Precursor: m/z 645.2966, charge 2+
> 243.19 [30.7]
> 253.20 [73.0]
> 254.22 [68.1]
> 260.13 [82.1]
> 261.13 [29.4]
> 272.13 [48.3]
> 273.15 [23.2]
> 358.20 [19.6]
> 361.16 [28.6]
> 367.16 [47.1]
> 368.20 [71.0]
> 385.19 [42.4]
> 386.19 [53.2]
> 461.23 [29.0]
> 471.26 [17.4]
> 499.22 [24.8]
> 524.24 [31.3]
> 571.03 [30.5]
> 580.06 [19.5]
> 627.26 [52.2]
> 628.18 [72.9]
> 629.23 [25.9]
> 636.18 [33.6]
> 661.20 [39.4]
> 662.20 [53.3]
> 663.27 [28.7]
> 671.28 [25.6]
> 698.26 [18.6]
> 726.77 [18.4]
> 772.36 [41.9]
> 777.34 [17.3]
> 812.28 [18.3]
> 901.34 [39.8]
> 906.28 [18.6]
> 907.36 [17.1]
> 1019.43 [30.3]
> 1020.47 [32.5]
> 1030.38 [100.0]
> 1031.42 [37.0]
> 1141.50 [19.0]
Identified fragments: {"524.24": "y4", "671.28": "y5 +F", "772.36": "y6 +T", "901.34": "y7 +E", "1030.38": "y8 +E", "580.06": "y9(2+) +Q", "260.13": "b2 +MQ", "1141.50": "y9-17", "361.16": "y3 or a3", "636.18": "precursor-18(2+)", "1031.42": "y8 13C"}
Possible identities:
- MQEETFYSVR: near certain
Modified residues: none; Mass error: +2.2 ppm; Explained intensity: 30%; Organism: Bacillus subtilis; Observed mass: 1288.579 Da

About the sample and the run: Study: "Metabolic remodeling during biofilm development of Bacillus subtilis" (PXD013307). The sample was prepared from Bacillus subtilis subsp. subtilis NCIB 3610 = ATCC 6051 = DSM 10. Conditions of this sample: strain: NCIB 3610; material: pellicle biofilm cells; time: 28 h. The protease used was trypsin. Tandem mass spectra were obtained by HCD. MS2 resolution: low (0.5 m/z tolerance).